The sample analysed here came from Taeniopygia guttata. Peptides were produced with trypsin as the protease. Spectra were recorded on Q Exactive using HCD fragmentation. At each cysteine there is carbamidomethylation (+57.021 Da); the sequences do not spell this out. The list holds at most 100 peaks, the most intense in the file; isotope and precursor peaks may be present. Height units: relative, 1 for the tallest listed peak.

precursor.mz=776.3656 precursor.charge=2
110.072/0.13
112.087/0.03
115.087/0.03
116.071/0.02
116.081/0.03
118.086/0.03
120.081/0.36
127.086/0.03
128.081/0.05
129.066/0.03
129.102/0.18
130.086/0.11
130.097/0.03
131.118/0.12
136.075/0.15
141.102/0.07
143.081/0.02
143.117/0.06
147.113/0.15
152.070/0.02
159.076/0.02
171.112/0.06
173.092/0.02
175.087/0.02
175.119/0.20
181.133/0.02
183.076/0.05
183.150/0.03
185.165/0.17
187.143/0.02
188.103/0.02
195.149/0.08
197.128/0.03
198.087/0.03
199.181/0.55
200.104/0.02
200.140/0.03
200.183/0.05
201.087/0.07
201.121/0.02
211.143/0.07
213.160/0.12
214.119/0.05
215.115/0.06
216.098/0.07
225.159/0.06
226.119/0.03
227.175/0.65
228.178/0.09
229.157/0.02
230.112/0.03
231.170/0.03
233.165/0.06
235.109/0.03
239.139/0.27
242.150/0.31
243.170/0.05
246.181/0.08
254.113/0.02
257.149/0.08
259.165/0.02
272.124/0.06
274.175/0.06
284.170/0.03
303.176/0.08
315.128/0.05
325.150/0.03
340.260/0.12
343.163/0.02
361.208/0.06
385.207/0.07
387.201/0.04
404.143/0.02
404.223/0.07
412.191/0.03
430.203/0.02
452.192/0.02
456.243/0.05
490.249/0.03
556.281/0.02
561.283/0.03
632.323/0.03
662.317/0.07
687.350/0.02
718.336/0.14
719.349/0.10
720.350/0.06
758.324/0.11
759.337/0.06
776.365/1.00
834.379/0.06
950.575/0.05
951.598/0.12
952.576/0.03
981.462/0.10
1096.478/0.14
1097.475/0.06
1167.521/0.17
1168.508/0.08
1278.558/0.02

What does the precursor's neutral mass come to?
Evaluating 2 × (m/z − 1.00728) gives 1550.717 Da.

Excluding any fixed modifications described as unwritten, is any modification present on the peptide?
Yes (acetylation on the N-terminus).

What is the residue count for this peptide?
The peptide has 14 residues.

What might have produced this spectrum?
1. [Acetyl]-TLQADFDSAAEDVK (0.99)

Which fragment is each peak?
a1 = 116.071 | Imm-F = 120.081 | y1-H2O = 129.102 | y1-NH3 = 130.086 | y1 = 147.113 | a2 = 229.157 | int(SAA) = 230.112 | b2-H2O = 239.139 | y2 = 246.181 | int(AAE-H2O) = 254.113 | b2 = 257.149 | int(AAE) = 272.124 | int(QAD) = 315.128 | y3 = 361.208 | b3 = 385.207 | b4 = 456.243 | y4 = 490.249 | y5 = 561.283 | y6 = 632.323 | b6 = 718.336 | y7 = 719.349 | y7+i = 720.350 | precursor²⁺ = 776.365 | y8 = 834.379 | y9 = 981.462 | y10 = 1096.478 | y10+i = 1097.475 | y11 = 1167.521 | y12-NH3 = 1278.558